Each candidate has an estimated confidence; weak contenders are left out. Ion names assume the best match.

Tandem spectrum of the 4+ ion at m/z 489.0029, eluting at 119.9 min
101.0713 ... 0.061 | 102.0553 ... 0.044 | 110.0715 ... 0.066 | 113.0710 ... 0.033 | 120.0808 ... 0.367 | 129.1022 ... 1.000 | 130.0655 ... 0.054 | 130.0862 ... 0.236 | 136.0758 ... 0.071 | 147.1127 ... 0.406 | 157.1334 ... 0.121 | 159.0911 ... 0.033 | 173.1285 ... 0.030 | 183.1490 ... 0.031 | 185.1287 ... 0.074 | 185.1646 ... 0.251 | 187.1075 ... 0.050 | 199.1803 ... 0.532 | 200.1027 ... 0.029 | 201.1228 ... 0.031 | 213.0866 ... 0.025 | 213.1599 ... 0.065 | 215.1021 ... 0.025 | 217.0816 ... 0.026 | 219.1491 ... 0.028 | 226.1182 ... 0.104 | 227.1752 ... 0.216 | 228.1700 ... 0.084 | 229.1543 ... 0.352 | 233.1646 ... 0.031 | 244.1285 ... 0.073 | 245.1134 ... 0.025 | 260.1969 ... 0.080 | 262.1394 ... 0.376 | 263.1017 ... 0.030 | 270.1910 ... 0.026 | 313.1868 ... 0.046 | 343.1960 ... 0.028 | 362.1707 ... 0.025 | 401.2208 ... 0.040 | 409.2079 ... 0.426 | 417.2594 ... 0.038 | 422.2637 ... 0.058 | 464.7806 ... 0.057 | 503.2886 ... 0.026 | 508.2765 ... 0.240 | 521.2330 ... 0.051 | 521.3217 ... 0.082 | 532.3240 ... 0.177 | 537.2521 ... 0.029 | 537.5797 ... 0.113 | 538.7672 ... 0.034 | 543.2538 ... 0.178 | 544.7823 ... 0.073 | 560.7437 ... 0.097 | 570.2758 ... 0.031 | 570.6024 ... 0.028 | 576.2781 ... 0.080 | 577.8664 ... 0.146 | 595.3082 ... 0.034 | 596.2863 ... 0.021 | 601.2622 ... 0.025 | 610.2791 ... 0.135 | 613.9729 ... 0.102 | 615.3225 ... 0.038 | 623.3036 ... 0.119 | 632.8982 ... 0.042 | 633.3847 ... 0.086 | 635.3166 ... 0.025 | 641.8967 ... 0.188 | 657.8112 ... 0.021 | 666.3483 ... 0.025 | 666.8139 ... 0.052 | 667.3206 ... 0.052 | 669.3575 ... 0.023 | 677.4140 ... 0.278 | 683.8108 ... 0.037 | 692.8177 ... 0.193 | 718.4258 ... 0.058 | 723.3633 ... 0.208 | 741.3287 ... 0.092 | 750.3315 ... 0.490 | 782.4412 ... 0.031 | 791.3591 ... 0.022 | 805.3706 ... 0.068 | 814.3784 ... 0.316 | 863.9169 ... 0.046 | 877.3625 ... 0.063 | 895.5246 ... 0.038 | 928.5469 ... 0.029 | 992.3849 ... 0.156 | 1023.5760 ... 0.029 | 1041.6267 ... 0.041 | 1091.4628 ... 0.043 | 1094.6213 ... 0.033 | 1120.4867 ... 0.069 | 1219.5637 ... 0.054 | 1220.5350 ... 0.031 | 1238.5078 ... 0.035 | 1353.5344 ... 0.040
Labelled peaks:
147.1127 y1
262.1394 y2
409.2079 y3
508.2765 y4
623.3036 y5
692.8177 y11^2+
750.3315 y12^2+
814.3784 y13^2+
543.2538 y13^3+
863.9169 y14^2+
576.2781 y14^3+
613.9729 y15^3+
227.1752 b2
615.3225 b10^2+
723.3633 b12^2+
129.1022 y1-18
130.0862 y1-17
244.1285 y2-18
245.1134 y2-17
683.8108 y11-18^2+
741.3287 y12-18^2+
805.3706 y13-18^2+
199.1803 a2
185.1646 int. LV-28
187.1075 int. DV-28
213.1599 int. LV
215.1021 int. DV
217.0816 int. TD
228.1700 int. VK
263.1017 int. FD
343.1960 int. VKD
362.1707 int. DVF
120.0808 F immonium
159.0911 W immonium
Candidate: LLVKDGTRWC[Carbamidomethyl]TDVFDK
Estimated probability: 99%
Molecular formula: C87H137N23O26S
Calculated monoisotopic mass: 1951.9826 Da
Share of listed intensity explained: 61%
Bonds covered: 11 of 15
Protein: Heat shock 70 kDa protein 12A (HSPA12A, O43301)
Location: 555-570
Organism: Homo sapiens
Precursor neutral mass: 1951.982 Da
Residues whose order the peaks leave open: G6-C10

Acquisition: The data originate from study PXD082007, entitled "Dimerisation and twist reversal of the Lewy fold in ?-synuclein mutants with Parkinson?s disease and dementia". Sample organism: Homo sapiens. Experimental condition: material: brain; extract: sarkosyl-insoluble fraction; method: label-free LC-MS/MS, Q Exactive Plus. Proteolytic enzyme: trypsin. Fragmented using HCD.